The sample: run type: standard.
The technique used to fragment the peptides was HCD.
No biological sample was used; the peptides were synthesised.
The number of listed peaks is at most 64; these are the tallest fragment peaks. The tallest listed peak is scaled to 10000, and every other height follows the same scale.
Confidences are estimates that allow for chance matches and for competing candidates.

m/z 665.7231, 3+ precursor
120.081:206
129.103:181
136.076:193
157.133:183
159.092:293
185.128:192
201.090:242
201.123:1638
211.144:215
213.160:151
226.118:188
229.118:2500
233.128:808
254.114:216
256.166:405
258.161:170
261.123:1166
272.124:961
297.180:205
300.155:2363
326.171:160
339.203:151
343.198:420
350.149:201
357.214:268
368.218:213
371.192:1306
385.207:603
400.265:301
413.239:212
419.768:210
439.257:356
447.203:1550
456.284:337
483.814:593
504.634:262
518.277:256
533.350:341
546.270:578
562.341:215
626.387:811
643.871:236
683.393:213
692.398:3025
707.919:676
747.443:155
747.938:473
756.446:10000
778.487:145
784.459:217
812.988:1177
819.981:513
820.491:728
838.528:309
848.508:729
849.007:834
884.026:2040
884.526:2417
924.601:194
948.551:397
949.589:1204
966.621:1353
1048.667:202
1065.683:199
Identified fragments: [(400.265, "y3 +PRK"), (966.621, "y8"), (483.814, "y8++"), (1065.683, "y9 +V"), (533.350, "y9++"), (626.387, "y10++ +W"), (707.919, "y11++ +Y"), (756.446, "y12++ +P"), (812.988, "y13++ +L"), (848.508, "y14++ +A"), (884.026, "y15++ +A"), (948.551, "y16++ +E"), (229.118, "b2 +VE"), (300.155, "b3 +A"), (371.192, "b4 +A"), (129.103, "y1-H2O"), (949.589, "y8-NH3"), (1048.667, "y9-NH3"), (747.443, "y12-H2O++"), (747.938, "y12-NH3++"), (201.123, "a2"), (343.198, "a4"), (157.133, "int AL-CO"), (185.128, "int AL"), (211.144, "int LP"), (233.128, "int PY-CO"), (254.114, "int EAA-H2O"), (256.166, "int AAL"), (261.123, "int PY"), (272.124, "int EAA"), (350.149, "int YW"), (385.207, "int EAAL"), (447.203, "int PYW"), (546.270, "int PYWV"), (136.076, "Y immonium"), (159.092, "W immonium"), (849.007, "y14++ isotope"), (884.526, "y15++ isotope")]
Suggested sequence: VEAALPYWVPLSLRPRK [high, 99%]
Modified residues: none; Elemental formula: C95H151N25O22; Residues the ladder does not order: P10-R14, P15-K17